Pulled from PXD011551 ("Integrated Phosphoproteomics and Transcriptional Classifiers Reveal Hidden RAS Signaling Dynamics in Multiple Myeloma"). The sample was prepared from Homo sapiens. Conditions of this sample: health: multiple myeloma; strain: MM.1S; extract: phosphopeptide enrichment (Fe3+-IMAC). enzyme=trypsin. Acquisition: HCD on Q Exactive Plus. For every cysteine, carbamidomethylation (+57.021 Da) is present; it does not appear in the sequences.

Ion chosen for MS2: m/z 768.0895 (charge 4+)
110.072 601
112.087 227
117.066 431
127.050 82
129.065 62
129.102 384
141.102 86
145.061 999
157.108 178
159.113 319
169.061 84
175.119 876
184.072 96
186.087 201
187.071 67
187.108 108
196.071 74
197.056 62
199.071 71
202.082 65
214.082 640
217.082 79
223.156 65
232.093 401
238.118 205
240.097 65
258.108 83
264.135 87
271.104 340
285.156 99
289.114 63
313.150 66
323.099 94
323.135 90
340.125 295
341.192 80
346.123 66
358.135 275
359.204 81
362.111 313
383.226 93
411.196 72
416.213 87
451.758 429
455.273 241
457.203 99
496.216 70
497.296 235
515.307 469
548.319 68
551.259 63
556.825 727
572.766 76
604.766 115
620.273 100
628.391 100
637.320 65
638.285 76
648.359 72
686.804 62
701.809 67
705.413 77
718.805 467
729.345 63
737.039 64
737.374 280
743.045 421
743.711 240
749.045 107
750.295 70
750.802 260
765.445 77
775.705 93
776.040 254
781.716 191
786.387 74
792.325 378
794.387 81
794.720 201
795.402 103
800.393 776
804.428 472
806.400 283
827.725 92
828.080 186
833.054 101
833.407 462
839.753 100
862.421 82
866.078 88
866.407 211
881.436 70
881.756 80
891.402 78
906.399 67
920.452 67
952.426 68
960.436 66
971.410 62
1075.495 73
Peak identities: imm(H) = 110.072, imm(R-NH3) = 112.087, a2 = 117.066, b2-H2O = 127.050, b2 = 145.061, y1-H2O = 157.108, y1 = 175.119, GSG-H2O internal = 184.072, GSG internal = 202.082, b3-H2O = 214.082, b3 = 232.093, b4-H2O = 271.104, b4 = 289.114, PSQ internal = 313.150, PSR internal = 341.192, b5-H2O = 358.135, y6^2 = 383.226, y7^2 = 451.758, b6-H2O = 457.203, y4-H2O = 497.296, y4 = 515.307, y9-NH3^2 = 548.319, y9^2 = 556.825, y5 = 628.391, y11-H3PO4^2 = 648.359, y6 = 765.445, y14-H3PO4^2 = 804.428
Hits:
#1 SGSGSVGNGSSRYS[Phospho]PSQNS[Phospho]PIHHIPSRR picked at isotope +1 | low, 45%
#2 SGSGSVGNGSS[Phospho]RYSPSQNS[Phospho]PIHHIPSRR picked at isotope +1 | very low, 10%
#3 SGSGSVGNGS[Phospho]SRYSPSQNS[Phospho]PIHHIPSRR picked at isotope +1 | very low, 10%
#4 SGSGS[Phospho]VGNGSSRYSPSQNS[Phospho]PIHHIPSRR picked at isotope +1 | very low, 5%
The doubt is over which residue is modified.
Precursor neutral mass: 3068.329 Da (M+1 peak)